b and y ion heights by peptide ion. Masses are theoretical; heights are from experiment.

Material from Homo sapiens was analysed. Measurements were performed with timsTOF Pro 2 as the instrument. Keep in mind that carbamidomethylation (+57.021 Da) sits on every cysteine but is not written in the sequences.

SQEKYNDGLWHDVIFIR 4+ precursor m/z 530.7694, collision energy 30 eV
	1085.589:60 (y8)
	899.510:40 (y7)
	762.451:42 (y6)
	647.424:28 (y5)
	548.355:31 (y4)
	543.298:11 (y8(2+))
	450.259:100 (y7(2+))
	435.271:64 (y3)
	345.140:12 (b3)

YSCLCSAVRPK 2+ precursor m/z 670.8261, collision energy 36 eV
	1097.487:100 (b9)
	930.519:37 (y8)
	817.435:58 (y7)
	657.404:59 (y6)
	570.372:47 (y5)

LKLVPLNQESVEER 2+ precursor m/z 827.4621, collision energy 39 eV
	1412.738:9 (y12)
	1299.654:19 (y11)
	1221.720:16 (b11)
	1200.585:100 (y10)
	1122.652:19 (b10)
	990.449:42 (y8)
	906.577:35 (b8)
	876.406:22 (y7)
	748.347:14 (y6)
	664.476:60 (b6)
	619.305:24 (y5)
	532.273:35 (y4)
	454.339:61 (b4)
	355.270:26 (b3)
	304.162:17 (y2)
	242.186:71 (b2)

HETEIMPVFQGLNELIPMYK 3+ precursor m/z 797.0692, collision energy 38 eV
	1551.824:5 (y13)
	1496.720:3 (b13)
	1452.755:9 (y12)
	1382.677:19 (b12)
	1305.687:2 (y11)
	1269.593:11 (b11)
	1212.572:5 (b10)
	1177.629:9 (y10)
	1120.607:3 (y9)
	1084.513:16 (b9)
	1062.049:5 (y18(2+))
	1040.516:2 (b18(2+))
	1007.523:10 (y8)
	937.445:16 (b8)
	893.480:5 (y7)
	869.927:17 (b15(2+))
	838.376:3 (b7)
	813.385:8 (b14(2+))
	764.438:2 (y6)
	741.324:37 (b6)
	691.842:3 (b12(2+))
	651.353:25 (y5)
	635.300:32 (b11(2+))
	610.283:29 (b5)
	606.790:9 (b10(2+))
	542.760:10 (b9(2+))
	538.269:100 (y4)
	497.199:17 (b4)
	469.226:14 (b8(2+))
	447.244:23 (y7(2+))
	441.217:22 (y3)
	419.692:9 (b7(2+))
	371.165:12 (b6(2+))
	368.156:6 (b3)
	310.176:6 (y2)
	267.109:18 (b2)

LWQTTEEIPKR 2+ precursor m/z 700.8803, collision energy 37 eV
	1101.590:75 (y9)
	1001.494:16 (b8)
	973.531:29 (y8)
	872.484:39 (y7)
	771.436:15 (y6)
	642.393:28 (y5)
	529.277:47 (b4)
	513.351:59 (y4)
	428.229:42 (b3)
	400.267:100 (y3)
	303.214:27 (y2)
	300.171:71 (b2)

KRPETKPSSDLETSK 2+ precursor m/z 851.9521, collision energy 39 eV
	1469.759:44 (b13)
	1418.701:18 (y13)
	1239.669:45 (b11)
	1192.606:36 (y11)
	1126.585:100 (b10)
	963.463:96 (y9)
	779.378:20 (y7)
	740.441:93 (b6)
	612.346:47 (b5)
	577.319:42 (y5)
	511.299:58 (b4)
	464.235:24 (y4)
	335.193:89 (y3)
	285.203:71 (b2)
	234.145:51 (y2)

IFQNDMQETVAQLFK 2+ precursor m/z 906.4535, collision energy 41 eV
	1698.816:9 (y14)
	1665.794:6 (b14)
	1551.747:9 (y13)
	1518.726:4 (b13)
	1423.689:15 (y12)
	1405.642:2 (b12)
	1309.646:18 (y11)
	1277.583:7 (b11)
	1206.546:4 (b10)
	1194.619:23 (y10)
	1107.478:13 (b9)
	1063.578:23 (y9)
	1006.430:5 (b8)
	935.520:24 (y8)
	877.387:5 (b7)
	806.477:23 (y7)
	749.329:7 (b6)
	705.429:23 (y6)
	618.288:19 (b5)
	606.361:100 (y5)
	535.324:29 (y4)
	503.261:12 (b4)
	407.265:27 (y3)
	389.218:26 (b3)
	294.181:14 (y2)
	261.160:29 (b2)

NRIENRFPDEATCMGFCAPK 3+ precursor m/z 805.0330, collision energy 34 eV
	1271.522:16 (y11)
	1085.467:73 (b18(2+))
	1071.974:30 (y18(2+))
	1071.442:71 (y9)
	1049.948:82 (b17(2+))
	970.394:32 (y8)
	950.911:100 (y16(2+))
	896.399:16 (b15(2+))
	679.323:58 (y6)
	671.829:27 (b11(2+))
	636.310:14 (b10(2+))
	571.789:87 (b9(2+))
	513.278:15 (b4)
	485.701:68 (y8(2+))
	475.233:100 (y4)